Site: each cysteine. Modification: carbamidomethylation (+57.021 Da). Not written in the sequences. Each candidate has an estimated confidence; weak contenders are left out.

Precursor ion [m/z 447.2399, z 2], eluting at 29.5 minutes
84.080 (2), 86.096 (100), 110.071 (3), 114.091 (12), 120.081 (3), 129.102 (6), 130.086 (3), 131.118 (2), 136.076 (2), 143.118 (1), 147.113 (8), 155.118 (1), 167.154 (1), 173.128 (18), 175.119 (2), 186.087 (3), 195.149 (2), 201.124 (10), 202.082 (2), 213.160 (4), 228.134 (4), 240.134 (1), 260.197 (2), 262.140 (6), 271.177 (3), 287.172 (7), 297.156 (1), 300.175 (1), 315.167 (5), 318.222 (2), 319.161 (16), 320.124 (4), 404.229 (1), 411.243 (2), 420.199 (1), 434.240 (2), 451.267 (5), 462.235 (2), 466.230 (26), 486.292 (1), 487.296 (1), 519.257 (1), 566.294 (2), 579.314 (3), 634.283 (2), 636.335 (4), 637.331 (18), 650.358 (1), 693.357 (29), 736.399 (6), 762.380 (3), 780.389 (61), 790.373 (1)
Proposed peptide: ISGGIFGDK - 99%
Calculated monoisotopic mass: 892.4654 Da | Bond coverage: 8 of 8 | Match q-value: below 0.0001 | Neutral mass: 892.465 Da | Stretches of unproven order: none
Annotation: [(84.08, "K-NH3 immonium"), (86.10, "L/I immonium"), (120.08, "F immonium"), (129.10, "y1-H2O"), (130.09, "y1-NH3"), (147.11, "y1"), (173.13, "a2"), (201.12, "b2"), (202.08, "int SGG"), (228.13, "int GGI"), (240.13, "b3-H2O"), (262.14, "y2"), (287.17, "a4"), (297.16, "b4-H2O"), (315.17, "b4"), (319.16, "y3"), (320.12, "int FGD"), (466.23, "y4"), (579.31, "y5"), (636.34, "y6"), (693.36, "y7"), (762.38, "y8-H2O"), (780.39, "y8")]

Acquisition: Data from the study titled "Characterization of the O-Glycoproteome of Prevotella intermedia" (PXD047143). Biological source: Prevotella intermedia ATCC 25611 = DSM 20706. Conditions of this sample: strain: ATCC 25611. Proteins were subjected to digestion with trypsin. The spectra were recorded on Orbitrap Fusion Lumos.